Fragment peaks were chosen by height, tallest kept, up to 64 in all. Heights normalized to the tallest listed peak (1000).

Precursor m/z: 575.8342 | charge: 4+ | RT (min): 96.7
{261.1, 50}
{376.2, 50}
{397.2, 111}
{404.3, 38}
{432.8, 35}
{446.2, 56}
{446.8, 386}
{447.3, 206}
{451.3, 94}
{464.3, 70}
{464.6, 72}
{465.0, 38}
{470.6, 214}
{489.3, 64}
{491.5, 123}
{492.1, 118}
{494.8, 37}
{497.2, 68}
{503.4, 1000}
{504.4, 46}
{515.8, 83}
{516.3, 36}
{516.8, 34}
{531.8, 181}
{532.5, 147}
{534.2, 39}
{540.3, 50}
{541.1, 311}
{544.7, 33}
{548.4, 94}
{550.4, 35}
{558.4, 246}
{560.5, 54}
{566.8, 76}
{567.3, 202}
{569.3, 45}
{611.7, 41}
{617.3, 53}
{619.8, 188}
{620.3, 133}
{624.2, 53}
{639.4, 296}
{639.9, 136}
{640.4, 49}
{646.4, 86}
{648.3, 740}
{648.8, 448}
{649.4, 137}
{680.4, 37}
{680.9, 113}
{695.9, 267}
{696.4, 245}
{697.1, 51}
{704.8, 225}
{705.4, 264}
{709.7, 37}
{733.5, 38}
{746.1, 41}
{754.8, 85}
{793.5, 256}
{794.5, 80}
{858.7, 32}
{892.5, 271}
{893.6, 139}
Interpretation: (+304.21)-LDLFVIGTDSALYHK(+304.21) [very high]
PTMs: a TMTpro tag on the N-terminus and a TMTpro tag on K15; Theoretical neutral mass: 2299.3073 Da; Error: +0.2 ppm; Explained intensity: 44%; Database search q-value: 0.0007; Source protein: Putative sialidase (KY5_7050c, A0A291QKH3)
What each peak is: 446.8 -> b5^2; 451.3 -> y1; 470.6 -> y10^3; 503.4 -> y11^3 or b6^2; 531.8 -> b7^2; 569.3 -> y7^2; 619.8 -> y8^2; 646.4 -> b3; 648.3 -> y9^2; 704.8 -> y10^2; 733.5 -> y3-H2O; 754.8 -> y11^2; 793.5 -> b4; 794.5 -> b4 M+1; 892.5 -> b5; 893.6 -> b5 M+1

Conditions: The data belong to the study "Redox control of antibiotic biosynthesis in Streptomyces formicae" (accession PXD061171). organism=Streptomyces formicae. Cleaved with trypsin. Instrument: Orbitrap Eclipse, CID. MS2 resolution: low (0.5 m/z tolerance).